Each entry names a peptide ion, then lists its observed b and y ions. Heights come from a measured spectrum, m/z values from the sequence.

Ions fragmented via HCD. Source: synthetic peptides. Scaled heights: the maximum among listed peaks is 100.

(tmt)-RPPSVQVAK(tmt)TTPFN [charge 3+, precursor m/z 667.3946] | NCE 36
mz=133.061; rel_int=7; annotation=y1
mz=280.129; rel_int=6; annotation=y2
mz=334.208; rel_int=3; annotation=b4^2
mz=377.182; rel_int=17; annotation=y3
mz=383.742; rel_int=2; annotation=b5^2
mz=386.271; rel_int=8; annotation=b1
mz=447.772; rel_int=12; annotation=b6^2
mz=478.230; rel_int=2; annotation=y4
mz=497.306; rel_int=7; annotation=b7^2
mz=532.824; rel_int=3; annotation=b8^2
mz=667.388; rel_int=100; annotation=y10^2
mz=711.453; rel_int=8; annotation=b9^2
mz=761.977; rel_int=7; annotation=b10^2
mz=766.477; rel_int=1; annotation=b5
mz=807.956; rel_int=1; annotation=y13^2
mz=812.501; rel_int=11; annotation=b11^2
mz=894.536; rel_int=2; annotation=b6
mz=936.535; rel_int=2; annotation=y6
mz=993.604; rel_int=1; annotation=b7
mz=1007.572; rel_int=2; annotation=y7
mz=1064.641; rel_int=1; annotation=b8
mz=1106.641; rel_int=1; annotation=y8

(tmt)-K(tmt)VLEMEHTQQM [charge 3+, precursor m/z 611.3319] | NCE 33
mz=150.058; rel_int=8; annotation=y1
mz=278.117; rel_int=13; annotation=y2
mz=294.218; rel_int=8; annotation=b1^2
mz=343.752; rel_int=5; annotation=b2^2
mz=400.294; rel_int=5; annotation=b3^2
mz=406.175; rel_int=2; annotation=y3
mz=464.815; rel_int=22; annotation=b4^2
mz=530.335; rel_int=18; annotation=b5^2
mz=587.428; rel_int=5; annotation=b1
mz=594.857; rel_int=100; annotation=b6^2
mz=644.282; rel_int=2; annotation=y5
mz=663.386; rel_int=33; annotation=b7^2
mz=713.910; rel_int=14; annotation=b8^2
mz=777.939; rel_int=6; annotation=b9^2
mz=928.623; rel_int=4; annotation=b4
mz=1059.664; rel_int=2; annotation=b5
mz=1188.706; rel_int=10; annotation=b6

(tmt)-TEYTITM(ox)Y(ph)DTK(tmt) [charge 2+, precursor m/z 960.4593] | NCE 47
mz=331.218; rel_int=45; annotation=b1
mz=376.276; rel_int=56; annotation=y1
mz=460.260; rel_int=100; annotation=b2
mz=477.323; rel_int=63; annotation=y2
mz=592.350; rel_int=9; annotation=y3
mz=623.324; rel_int=53; annotation=b3
mz=724.371; rel_int=49; annotation=b4
mz=835.380; rel_int=4; annotation=y4
mz=837.456; rel_int=10; annotation=b5
mz=938.503; rel_int=8; annotation=b6

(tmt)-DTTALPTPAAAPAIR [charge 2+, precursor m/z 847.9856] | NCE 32
mz=175.119; rel_int=16; annotation=y1
mz=288.203; rel_int=1; annotation=y2
mz=345.197; rel_int=19; annotation=b1
mz=383.732; rel_int=1; annotation=y8^2
mz=446.245; rel_int=8; annotation=b2
mz=456.293; rel_int=8; annotation=y4
mz=527.330; rel_int=4; annotation=y5
mz=547.292; rel_int=14; annotation=b3
mz=598.367; rel_int=2; annotation=y6
mz=618.330; rel_int=53; annotation=b4
mz=669.404; rel_int=1; annotation=y7
mz=731.414; rel_int=79; annotation=b5
mz=766.457; rel_int=13; annotation=y8
mz=828.466; rel_int=2; annotation=b6
mz=867.505; rel_int=4; annotation=y9
mz=929.514; rel_int=14; annotation=b7
mz=964.557; rel_int=100; annotation=y10
mz=1077.641; rel_int=18; annotation=y11
mz=1097.604; rel_int=3; annotation=b9
mz=1148.679; rel_int=12; annotation=y12
mz=1168.641; rel_int=5; annotation=b10
mz=1239.678; rel_int=9; annotation=b11
mz=1249.726; rel_int=9; annotation=y13
mz=1350.774; rel_int=13; annotation=y14
mz=1407.768; rel_int=1; annotation=b13

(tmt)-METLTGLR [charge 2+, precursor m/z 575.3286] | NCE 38
mz=175.119; rel_int=100; annotation=y1
mz=288.203; rel_int=4; annotation=y2
mz=345.224; rel_int=7; annotation=y3
mz=361.211; rel_int=22; annotation=b1
mz=446.272; rel_int=7; annotation=y4
mz=490.253; rel_int=25; annotation=b2
mz=559.356; rel_int=6; annotation=y5
mz=591.301; rel_int=35; annotation=b3
mz=660.404; rel_int=18; annotation=y6
mz=704.385; rel_int=19; annotation=b4
mz=789.446; rel_int=13; annotation=y7
mz=805.433; rel_int=12; annotation=b5
mz=862.454; rel_int=29; annotation=b6
mz=975.538; rel_int=11; annotation=b7

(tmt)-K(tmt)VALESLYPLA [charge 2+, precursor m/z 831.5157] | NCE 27
mz=203.139; rel_int=3; annotation=y2
mz=300.192; rel_int=63; annotation=y3
mz=463.255; rel_int=11; annotation=y4
mz=500.334; rel_int=5; annotation=b5^2
mz=543.850; rel_int=18; annotation=b6^2
mz=587.428; rel_int=2; annotation=b1
mz=600.392; rel_int=59; annotation=b7^2
mz=681.924; rel_int=100; annotation=b8^2
mz=686.497; rel_int=1; annotation=b2
mz=730.450; rel_int=6; annotation=b9^2
mz=757.534; rel_int=1; annotation=b3
mz=786.992; rel_int=10; annotation=b10^2
mz=870.618; rel_int=1; annotation=b4
mz=999.660; rel_int=2; annotation=b5
mz=1086.692; rel_int=3; annotation=b6
mz=1199.776; rel_int=10; annotation=b7
mz=1362.840; rel_int=21; annotation=b8

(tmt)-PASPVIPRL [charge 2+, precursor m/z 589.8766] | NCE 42
mz=132.102; rel_int=1; annotation=y1
mz=288.203; rel_int=3; annotation=y2
mz=327.223; rel_int=4; annotation=b1
mz=385.256; rel_int=47; annotation=y3
mz=398.260; rel_int=40; annotation=b2
mz=485.292; rel_int=83; annotation=b3
mz=498.340; rel_int=8; annotation=y4
mz=524.329; rel_int=8; annotation=b8^2
mz=597.408; rel_int=3; annotation=y5
mz=681.413; rel_int=100; annotation=b5
mz=694.461; rel_int=27; annotation=y6
mz=781.493; rel_int=12; annotation=y7
mz=794.497; rel_int=31; annotation=b6
mz=852.530; rel_int=12; annotation=y8

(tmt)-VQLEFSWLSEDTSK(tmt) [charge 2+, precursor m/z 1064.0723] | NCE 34
mz=329.239; rel_int=78; annotation=b1
mz=376.276; rel_int=59; annotation=y1
mz=457.297; rel_int=79; annotation=b2
mz=463.308; rel_int=20; annotation=y2
mz=564.355; rel_int=100; annotation=y3
mz=570.381; rel_int=34; annotation=b3
mz=679.382; rel_int=39; annotation=y4
mz=699.424; rel_int=83; annotation=b4
mz=846.492; rel_int=55; annotation=b5
mz=895.457; rel_int=54; annotation=y6
mz=933.524; rel_int=37; annotation=b6
mz=1008.541; rel_int=37; annotation=y7
mz=1232.688; rel_int=23; annotation=b8
mz=1281.652; rel_int=35; annotation=y9
mz=1428.721; rel_int=41; annotation=y10
mz=1563.789; rel_int=19; annotation=b11

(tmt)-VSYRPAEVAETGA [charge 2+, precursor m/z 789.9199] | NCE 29
mz=147.076; rel_int=7; annotation=y2
mz=248.124; rel_int=17; annotation=y3
mz=329.239; rel_int=21; annotation=b1
mz=416.271; rel_int=4; annotation=b2
mz=452.266; rel_int=3; annotation=b6^2
mz=516.787; rel_int=22; annotation=b7^2
mz=566.322; rel_int=13; annotation=b8^2
mz=601.840; rel_int=18; annotation=b9^2
mz=666.361; rel_int=100; annotation=b10^2
mz=716.885; rel_int=69; annotation=b11^2
mz=735.435; rel_int=11; annotation=b4
mz=745.396; rel_int=48; annotation=b12^2
mz=844.405; rel_int=5; annotation=y9
mz=1032.568; rel_int=6; annotation=b7
mz=1131.636; rel_int=5; annotation=b8
mz=1163.569; rel_int=4; annotation=y11
mz=1202.673; rel_int=11; annotation=b9
mz=1250.601; rel_int=19; annotation=y12
mz=1331.716; rel_int=17; annotation=b10

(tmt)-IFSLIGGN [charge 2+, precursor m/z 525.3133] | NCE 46
mz=133.061; rel_int=94; annotation=y1
mz=190.082; rel_int=16; annotation=y2
mz=247.104; rel_int=7; annotation=y3
mz=343.254; rel_int=48; annotation=b1
mz=490.323; rel_int=45; annotation=b2
mz=577.355; rel_int=100; annotation=b3
mz=690.439; rel_int=22; annotation=b4

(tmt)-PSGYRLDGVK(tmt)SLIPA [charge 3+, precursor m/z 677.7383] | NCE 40
mz=187.108; rel_int=100; annotation=y2
mz=300.192; rel_int=4; annotation=y3
mz=395.724; rel_int=10; annotation=b5^2
mz=414.255; rel_int=5; annotation=b2
mz=452.266; rel_int=1; annotation=b6^2
mz=471.276; rel_int=9; annotation=b3
mz=509.780; rel_int=56; annotation=b7^2
mz=538.290; rel_int=4; annotation=b8^2
mz=587.825; rel_int=1; annotation=b9^2
mz=634.340; rel_int=7; annotation=b4
mz=766.453; rel_int=10; annotation=b10^2
mz=790.441; rel_int=5; annotation=b5
mz=809.480; rel_int=3; annotation=y13^2
mz=809.969; rel_int=20; annotation=b11^2
mz=852.996; rel_int=22; annotation=y14^2
mz=866.512; rel_int=15; annotation=b12^2
mz=923.054; rel_int=2; annotation=b13^2
mz=1013.656; rel_int=2; annotation=y8
mz=1018.552; rel_int=9; annotation=b7
mz=1174.642; rel_int=1; annotation=b9

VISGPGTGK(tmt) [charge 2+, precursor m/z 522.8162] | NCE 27
mz=213.160; rel_int=35; annotation=b2
mz=300.192; rel_int=10; annotation=b3
mz=344.713; rel_int=100; annotation=y5^2
mz=357.213; rel_int=5; annotation=b4
mz=373.224; rel_int=54; annotation=y6^2
mz=376.276; rel_int=9; annotation=y1
mz=416.740; rel_int=79; annotation=y7^2
mz=433.297; rel_int=63; annotation=y2
mz=473.282; rel_int=10; annotation=y8^2
mz=511.287; rel_int=3; annotation=b6
mz=534.345; rel_int=21; annotation=y3
mz=591.366; rel_int=16; annotation=y4
mz=612.335; rel_int=6; annotation=b7
mz=688.419; rel_int=45; annotation=y5
mz=745.441; rel_int=23; annotation=y6
mz=832.473; rel_int=77; annotation=y7

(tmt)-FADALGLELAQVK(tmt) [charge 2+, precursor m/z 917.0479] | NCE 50
mz=376.276; rel_int=18; annotation=y1
mz=377.239; rel_int=35; annotation=b1
mz=448.276; rel_int=17; annotation=b2
mz=475.344; rel_int=7; annotation=y2
mz=563.303; rel_int=100; annotation=b3
mz=603.403; rel_int=2; annotation=y3
mz=634.340; rel_int=28; annotation=b4
mz=674.440; rel_int=1; annotation=y4
mz=747.424; rel_int=9; annotation=b5
mz=804.445; rel_int=18; annotation=b6
mz=917.529; rel_int=3; annotation=b7
mz=1046.572; rel_int=2; annotation=b8